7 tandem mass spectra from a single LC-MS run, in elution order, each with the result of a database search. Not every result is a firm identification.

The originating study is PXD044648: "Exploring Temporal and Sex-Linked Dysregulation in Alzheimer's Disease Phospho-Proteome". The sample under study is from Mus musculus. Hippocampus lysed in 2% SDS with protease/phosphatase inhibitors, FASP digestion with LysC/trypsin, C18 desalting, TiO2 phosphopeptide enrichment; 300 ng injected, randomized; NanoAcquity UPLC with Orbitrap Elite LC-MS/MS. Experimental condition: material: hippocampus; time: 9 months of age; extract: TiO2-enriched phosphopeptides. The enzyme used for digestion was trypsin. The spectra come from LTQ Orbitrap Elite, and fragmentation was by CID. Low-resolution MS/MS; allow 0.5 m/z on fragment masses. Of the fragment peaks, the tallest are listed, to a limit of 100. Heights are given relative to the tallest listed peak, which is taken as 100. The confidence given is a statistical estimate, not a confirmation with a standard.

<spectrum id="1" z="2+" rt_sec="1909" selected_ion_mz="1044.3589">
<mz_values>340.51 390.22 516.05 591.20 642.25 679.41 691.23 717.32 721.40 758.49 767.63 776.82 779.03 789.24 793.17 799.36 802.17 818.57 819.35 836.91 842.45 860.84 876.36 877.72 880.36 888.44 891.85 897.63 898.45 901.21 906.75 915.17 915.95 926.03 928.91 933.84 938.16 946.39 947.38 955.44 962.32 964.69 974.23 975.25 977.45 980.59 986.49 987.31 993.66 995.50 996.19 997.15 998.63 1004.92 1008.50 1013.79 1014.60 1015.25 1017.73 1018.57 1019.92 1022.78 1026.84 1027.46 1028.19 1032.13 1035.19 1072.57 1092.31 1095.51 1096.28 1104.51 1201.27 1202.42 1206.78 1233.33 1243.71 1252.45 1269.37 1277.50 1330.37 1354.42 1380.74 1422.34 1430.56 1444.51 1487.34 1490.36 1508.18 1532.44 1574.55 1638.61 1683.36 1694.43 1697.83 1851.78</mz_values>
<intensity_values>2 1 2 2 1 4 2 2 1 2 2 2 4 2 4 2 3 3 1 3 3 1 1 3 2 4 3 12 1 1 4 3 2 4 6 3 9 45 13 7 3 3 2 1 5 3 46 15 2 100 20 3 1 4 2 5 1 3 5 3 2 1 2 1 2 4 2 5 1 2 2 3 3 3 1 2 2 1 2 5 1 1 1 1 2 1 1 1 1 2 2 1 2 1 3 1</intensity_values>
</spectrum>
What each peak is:
- 995.50: p-H3PO4++
- 986.49: b7+
- 987.31: b7+ isotope
- 897.63: b14-H2O++
- 888.44: b7-H3PO4+
- 1201.27: b9+
- 802.17: b6-NH3+
- 1015.25: y8+
- 591.20: y5+
- 758.49: y6+
- 721.40: b6-H3PO4+
Likeliest peptide: THS(ph)REQS(ph)SQES(ph)GEETR
Conf.: leaning, 80%
Alternatives: THS(ph)REQSS(ph)QES(ph)GEETR (doubtful, 5%); T(ph)HSREQS(ph)SQES(ph)GEETR (doubtful, 5%)
Precursor neutral mass: 2086.703 Da

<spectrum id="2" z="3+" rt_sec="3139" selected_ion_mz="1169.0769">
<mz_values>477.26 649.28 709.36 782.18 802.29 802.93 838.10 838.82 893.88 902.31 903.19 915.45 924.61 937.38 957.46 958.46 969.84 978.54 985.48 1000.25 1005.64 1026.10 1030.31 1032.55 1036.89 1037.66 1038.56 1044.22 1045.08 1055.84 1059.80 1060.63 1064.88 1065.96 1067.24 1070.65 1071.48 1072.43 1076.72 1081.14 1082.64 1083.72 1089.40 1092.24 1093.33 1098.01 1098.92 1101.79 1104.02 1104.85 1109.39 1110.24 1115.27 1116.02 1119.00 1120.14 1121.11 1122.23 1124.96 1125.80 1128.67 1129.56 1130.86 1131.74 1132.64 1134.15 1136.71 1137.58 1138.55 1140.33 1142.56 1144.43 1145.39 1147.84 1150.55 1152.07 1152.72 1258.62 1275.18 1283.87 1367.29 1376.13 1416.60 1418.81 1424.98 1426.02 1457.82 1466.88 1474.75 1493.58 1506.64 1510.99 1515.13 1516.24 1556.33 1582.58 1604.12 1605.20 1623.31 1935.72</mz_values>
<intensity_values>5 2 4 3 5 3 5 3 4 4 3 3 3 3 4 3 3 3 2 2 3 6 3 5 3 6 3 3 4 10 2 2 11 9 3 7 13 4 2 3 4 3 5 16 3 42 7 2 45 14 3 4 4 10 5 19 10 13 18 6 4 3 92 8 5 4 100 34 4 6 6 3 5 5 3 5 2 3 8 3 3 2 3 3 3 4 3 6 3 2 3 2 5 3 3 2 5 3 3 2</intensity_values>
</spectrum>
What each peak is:
- 1136.71: p-H3PO4+++
- 1124.96: b20-H3PO4++
- 1092.24: y19-H2O++ or y19-NH3++
- 1275.18: y21++
- 1515.13: b26++
- 477.26: y4+
- 902.31: y16++
- 957.46: b9+
- 915.45: y8+
- 1424.98: y24++
- 1030.31: y9+
- 1376.13: y24-H3PO4++
- 649.28: y6+
Likeliest peptide: TPTPLM(ox)ANDS(ph)T(ph)ETS(ph)EAGEEEEDHEGDSENK
Conf.: doubtful, 20%
Alternatives: T(ph)PT(ph)PLM(ox)ANDS(ph)TETSEAGEEEEDHEGDSENK (doubtful, 15%); TPTPLM(ox)ANDS(ph)TET(ph)S(ph)EAGEEEEDHEGDSENK (doubtful, 15%); T(ph)PT(ph)PLM(ox)ANDSTETS(ph)EAGEEEEDHEGDSENK (doubtful, 10%)
Precursor neutral mass: 3504.209 Da

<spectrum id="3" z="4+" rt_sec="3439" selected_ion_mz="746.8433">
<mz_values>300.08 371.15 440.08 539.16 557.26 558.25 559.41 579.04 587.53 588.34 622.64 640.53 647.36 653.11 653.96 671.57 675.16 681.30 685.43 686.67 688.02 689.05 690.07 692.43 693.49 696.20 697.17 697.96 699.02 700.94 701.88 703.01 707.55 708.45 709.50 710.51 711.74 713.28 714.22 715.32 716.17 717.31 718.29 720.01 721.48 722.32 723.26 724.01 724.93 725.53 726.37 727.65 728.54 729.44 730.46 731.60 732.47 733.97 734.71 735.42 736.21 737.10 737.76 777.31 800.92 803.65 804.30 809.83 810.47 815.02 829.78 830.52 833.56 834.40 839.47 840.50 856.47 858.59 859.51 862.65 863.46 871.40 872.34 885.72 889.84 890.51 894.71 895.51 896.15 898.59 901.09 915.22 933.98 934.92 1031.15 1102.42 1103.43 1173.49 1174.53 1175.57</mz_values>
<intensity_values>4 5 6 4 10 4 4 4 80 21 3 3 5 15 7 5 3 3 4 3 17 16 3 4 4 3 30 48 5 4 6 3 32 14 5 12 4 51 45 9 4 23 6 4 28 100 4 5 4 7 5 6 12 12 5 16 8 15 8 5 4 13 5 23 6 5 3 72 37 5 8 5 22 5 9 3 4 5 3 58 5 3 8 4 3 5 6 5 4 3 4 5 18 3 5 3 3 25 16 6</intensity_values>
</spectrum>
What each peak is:
- 722.32: p-H3PO4++++
- 862.65: y25+++
- 713.28: y14-H3PO4++
- 933.98: y27+++
- 725.53: b16-H3PO4++
- 300.08: b3+
Likeliest peptide: LADVS(ph)APSGGPPPPHSPYSGPPSRGS(ph)PVR as its M+1 isotope
Conf.: doubtful, 10%
Alternatives: LADVS(ph)APS(ph)GGPPPPHSPYSGPPSRGSPVR as its M+1 isotope (doubtful, 10%); LADVSAPS(ph)GGPPPPHSPYSGPPSRGS(ph)PVR as its M+1 isotope (doubtful, 10%)
Precursor neutral mass: 2983.344 Da (M+1 peak)

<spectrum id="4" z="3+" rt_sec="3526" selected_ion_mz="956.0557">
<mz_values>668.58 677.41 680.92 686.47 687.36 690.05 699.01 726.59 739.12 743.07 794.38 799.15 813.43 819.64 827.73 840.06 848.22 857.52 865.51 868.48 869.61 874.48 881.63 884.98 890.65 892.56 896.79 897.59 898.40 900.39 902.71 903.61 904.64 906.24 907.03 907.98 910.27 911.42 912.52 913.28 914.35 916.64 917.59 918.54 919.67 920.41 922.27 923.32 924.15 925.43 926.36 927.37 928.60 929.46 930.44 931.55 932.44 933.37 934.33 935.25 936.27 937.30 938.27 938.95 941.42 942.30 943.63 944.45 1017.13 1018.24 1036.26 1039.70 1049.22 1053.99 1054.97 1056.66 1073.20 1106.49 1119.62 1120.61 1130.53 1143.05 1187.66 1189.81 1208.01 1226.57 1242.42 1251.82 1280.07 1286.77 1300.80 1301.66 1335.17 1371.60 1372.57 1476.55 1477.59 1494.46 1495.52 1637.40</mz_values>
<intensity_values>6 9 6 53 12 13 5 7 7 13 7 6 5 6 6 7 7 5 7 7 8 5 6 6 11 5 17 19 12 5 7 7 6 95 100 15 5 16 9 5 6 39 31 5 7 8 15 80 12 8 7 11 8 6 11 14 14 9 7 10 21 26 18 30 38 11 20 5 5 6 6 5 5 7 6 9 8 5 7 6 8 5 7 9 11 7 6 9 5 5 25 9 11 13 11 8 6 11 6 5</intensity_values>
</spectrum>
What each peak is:
- 923.32: p-H3PO4+++
- 686.47: y13++
- 916.64: b18-H3PO4++ or b17++
- 1300.80: b24++ or y25-H3PO4++
- 936.27: y8+
- 743.07: y14++
- 1371.60: y13+
- 1494.46: b13+
- 1372.57: y13+ isotope
- 1335.17: b25-H2O++
- 1251.82: b24-H3PO4++
- 1130.53: y10+
- 920.41: b7+
- 865.51: y17++
- 819.64: b16-H3PO4++
- 1495.52: b13+ isotope
- 699.01: b13-H3PO4++
- 1017.13: y20++
Likeliest peptide: S(ph)RTLS(ph)QSSESGTLPSGPPGHTM(ox)EVSC(cam) as its M+1 isotope
Conf.: doubtful, 10%
Alternatives: SRTLS(ph)QSSES(ph)GTLPSGPPGHTM(ox)EVSC(cam) as its M+1 isotope (doubtful, 10%); SRTLS(ph)QS(ph)SESGTLPSGPPGHTM(ox)EVSC(cam) as its M+1 isotope (doubtful, 5%); S(ph)RTLSQSSES(ph)GTLPSGPPGHTM(ox)EVSC(cam) as its M+1 isotope (doubtful, 5%)
Precursor neutral mass: 2865.145 Da (M+1 peak)

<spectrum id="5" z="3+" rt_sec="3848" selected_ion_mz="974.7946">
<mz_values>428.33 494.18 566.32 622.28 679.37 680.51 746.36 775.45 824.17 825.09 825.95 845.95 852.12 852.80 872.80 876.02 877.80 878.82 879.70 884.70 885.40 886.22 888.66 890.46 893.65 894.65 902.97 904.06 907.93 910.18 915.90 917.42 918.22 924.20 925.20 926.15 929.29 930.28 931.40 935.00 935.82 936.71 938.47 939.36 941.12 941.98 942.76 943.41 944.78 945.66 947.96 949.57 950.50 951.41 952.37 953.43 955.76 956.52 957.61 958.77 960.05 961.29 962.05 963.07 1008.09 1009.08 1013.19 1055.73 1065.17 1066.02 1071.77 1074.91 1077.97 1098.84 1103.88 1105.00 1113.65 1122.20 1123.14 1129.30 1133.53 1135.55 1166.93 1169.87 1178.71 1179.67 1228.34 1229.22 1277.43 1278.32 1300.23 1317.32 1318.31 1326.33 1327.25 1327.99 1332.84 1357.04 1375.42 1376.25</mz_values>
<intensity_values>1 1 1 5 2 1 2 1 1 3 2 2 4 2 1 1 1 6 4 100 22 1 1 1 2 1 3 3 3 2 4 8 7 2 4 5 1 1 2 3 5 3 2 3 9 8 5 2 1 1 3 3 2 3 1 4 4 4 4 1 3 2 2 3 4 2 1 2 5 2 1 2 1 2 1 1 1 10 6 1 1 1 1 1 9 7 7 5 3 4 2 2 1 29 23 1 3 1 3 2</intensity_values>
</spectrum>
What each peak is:
- 884.70: y24+++
- 1326.33: y24++
- 885.40: y9-H3PO4+
- 1122.20: y20++
- 1178.71: y21++
- 1065.17: y19++
- 622.28: y5-H2O+
- 1008.09: y18++
- 886.22: y9-H3PO4+ isotope
Likeliest peptide: GNVPVVLNNPYSENEQSPASGKQS(ph)PTK as its M+1 isotope
Conf.: tentative, 60%
Alternatives: GNVPVVLNNPYSENEQS(ph)PASGKQSPTK as its M+1 isotope (doubtful, 5%); GNVPVVLNNPYSENEQSPASGKQSPT(ph)K as its M+1 isotope (doubtful, 5%); GNVPVVLNN(deam)PYSENEQSPASGKQSPT(ph)K (doubtful, 5%)
Precursor neutral mass: 2921.362 Da (M+1 peak)

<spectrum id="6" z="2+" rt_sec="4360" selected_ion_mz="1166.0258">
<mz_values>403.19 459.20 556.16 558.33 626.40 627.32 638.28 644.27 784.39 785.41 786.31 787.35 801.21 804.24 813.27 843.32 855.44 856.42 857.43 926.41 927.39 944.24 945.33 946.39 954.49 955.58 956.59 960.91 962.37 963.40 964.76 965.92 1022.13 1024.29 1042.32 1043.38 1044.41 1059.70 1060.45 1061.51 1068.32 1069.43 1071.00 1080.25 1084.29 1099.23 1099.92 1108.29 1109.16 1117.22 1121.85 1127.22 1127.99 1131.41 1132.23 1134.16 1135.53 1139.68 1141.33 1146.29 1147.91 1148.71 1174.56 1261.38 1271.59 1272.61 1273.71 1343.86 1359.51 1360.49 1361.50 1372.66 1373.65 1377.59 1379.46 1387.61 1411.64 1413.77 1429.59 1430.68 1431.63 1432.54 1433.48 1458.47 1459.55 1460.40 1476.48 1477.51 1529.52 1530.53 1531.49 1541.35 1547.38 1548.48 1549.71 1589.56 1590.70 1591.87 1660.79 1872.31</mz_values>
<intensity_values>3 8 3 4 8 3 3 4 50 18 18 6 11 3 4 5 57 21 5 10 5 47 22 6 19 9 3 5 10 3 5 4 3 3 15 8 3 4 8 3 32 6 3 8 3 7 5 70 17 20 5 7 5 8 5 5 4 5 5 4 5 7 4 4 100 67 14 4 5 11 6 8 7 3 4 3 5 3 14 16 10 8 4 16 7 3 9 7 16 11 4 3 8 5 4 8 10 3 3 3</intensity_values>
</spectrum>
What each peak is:
- 1271.59: y12+
- 1272.61: y12+ isotope
- 855.44: y8+
- 784.39: y7+
- 856.42: y8+ isotope
- 1117.22: p-H3PO4++
- 954.49: y9+
- 785.41: y7+ isotope
- 1458.47: b14-H2O+
- 1430.68: y14+ isotope
- 1529.52: b15-H2O+
- 1042.32: b10-H2O+
- 1429.59: y14+
- 1530.53: b15-H2O+ isotope
- 962.37: b10-H3PO4+
- 955.58: y9+ isotope
- 1476.48: b14+
- 1043.38: b10-H2O+ isotope
- 1547.38: b15+
- 1372.66: y13+
- 1060.45: b10+
- 1589.56: y15+
- 459.20: y4+
- 1477.51: b14+ isotope
- 1373.65: y13+ isotope
- 1459.55: b14-H2O+ isotope
- 1359.51: b13-H2O+
- 1548.48: b15+ isotope
- 1411.64: y14-H2O+
- 558.33: y5+
- 1174.56: y11+
- 644.27: b7-H3PO4+
- 963.40: b10-H3PO4+ isotope
- 1061.51: b10+ isotope
- 403.19: b4+
- 1660.79: y16+
- 804.24: b8-H3PO4+
Likeliest peptide: GDVMS(ph)TAC(cam)GTPGYVAPEVLAQK
Conf.: tentative, 60%
Alternatives: GDVMST(ph)AC(cam)GTPGYVAPEVLAQK (doubtful, 35%)
Precursor neutral mass: 2330.037 Da

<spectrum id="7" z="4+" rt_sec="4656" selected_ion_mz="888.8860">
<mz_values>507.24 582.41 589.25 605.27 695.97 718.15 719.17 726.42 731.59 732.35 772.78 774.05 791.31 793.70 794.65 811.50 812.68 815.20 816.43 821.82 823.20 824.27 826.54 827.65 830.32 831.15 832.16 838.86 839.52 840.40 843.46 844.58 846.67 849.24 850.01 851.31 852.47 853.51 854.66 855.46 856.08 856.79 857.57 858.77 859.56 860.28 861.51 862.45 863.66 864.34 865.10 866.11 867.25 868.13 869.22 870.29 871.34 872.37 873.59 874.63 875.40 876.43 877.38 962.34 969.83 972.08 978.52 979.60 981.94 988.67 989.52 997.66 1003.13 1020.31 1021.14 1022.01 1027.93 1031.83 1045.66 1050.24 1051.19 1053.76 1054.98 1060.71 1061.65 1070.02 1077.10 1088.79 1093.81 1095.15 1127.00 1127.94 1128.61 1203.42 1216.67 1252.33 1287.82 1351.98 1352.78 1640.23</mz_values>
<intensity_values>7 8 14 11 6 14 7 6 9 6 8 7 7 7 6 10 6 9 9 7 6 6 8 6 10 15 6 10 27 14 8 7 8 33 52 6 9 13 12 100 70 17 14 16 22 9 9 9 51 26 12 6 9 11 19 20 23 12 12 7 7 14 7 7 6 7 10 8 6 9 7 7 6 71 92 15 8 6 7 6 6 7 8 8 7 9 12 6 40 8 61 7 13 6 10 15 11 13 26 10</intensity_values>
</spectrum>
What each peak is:
- 849.24: y7+
- 1352.78: b27++ or y26-H3PO4++
- 864.34: b10+
- 1252.33: b25++
- 718.15: y6+
- 589.25: y5+
- 1287.82: b26++
- 1640.23: b32++
- 978.52: y8+
- 582.41: b6+
- 979.60: y8+ isotope
- 1095.15: b22++
- 719.17: y6+ isotope
- 1203.42: b25-H3PO4++
Likeliest peptide: KLGGLLPAGGEN(deam)GPEATDVS(ph)DEDEAAEMEDEAVR
Conf.: tentative, 60%
Alternatives: KLGGLLPAGGENGPEATDVS(ph)DEDEAAEMEDEAVR as its M+1 isotope (doubtful, 20%); KLGGLLPAGGENGPEAT(ph)DVSDEDEAAEMEDEAVR as its M+1 isotope (doubtful, 10%)
Precursor neutral mass: 3551.515 Da